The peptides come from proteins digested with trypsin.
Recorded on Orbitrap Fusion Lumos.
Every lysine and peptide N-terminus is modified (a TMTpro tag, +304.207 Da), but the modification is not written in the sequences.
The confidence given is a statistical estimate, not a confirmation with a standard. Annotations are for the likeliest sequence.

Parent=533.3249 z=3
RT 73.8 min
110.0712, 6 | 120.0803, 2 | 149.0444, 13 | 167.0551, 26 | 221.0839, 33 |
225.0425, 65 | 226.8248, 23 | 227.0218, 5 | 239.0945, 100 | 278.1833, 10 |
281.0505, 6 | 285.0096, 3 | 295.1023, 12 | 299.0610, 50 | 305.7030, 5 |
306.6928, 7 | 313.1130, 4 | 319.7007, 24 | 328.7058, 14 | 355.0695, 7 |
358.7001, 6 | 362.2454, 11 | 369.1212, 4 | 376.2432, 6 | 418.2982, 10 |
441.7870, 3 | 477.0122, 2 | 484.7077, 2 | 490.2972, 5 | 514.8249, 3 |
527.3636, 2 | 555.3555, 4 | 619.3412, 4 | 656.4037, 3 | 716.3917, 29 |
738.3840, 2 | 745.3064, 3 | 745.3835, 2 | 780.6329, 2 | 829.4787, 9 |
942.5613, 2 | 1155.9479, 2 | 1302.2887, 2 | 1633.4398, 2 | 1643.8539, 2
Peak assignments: 716.3917 y6; 319.7007 b3-H2O²⁺; 328.7058 b3²⁺; 418.2982 b1; 278.1833 b2²⁺; 829.4787 y7; 358.7001 y6²⁺; 110.0712 H immonium; 376.2432 b4-H2O²⁺; 490.2972 y4; 555.3555 b2; 619.3412 y5; 656.4037 b3; 441.7870 b5²⁺; 942.5613 y8; 527.3636 a2
Leading candidate: LHTLLPELTTR - 0.99
Calculated mass: 1596.9524 Da | Matched intensity: 26% | Backbone bonds with an ion: 7 of 10 | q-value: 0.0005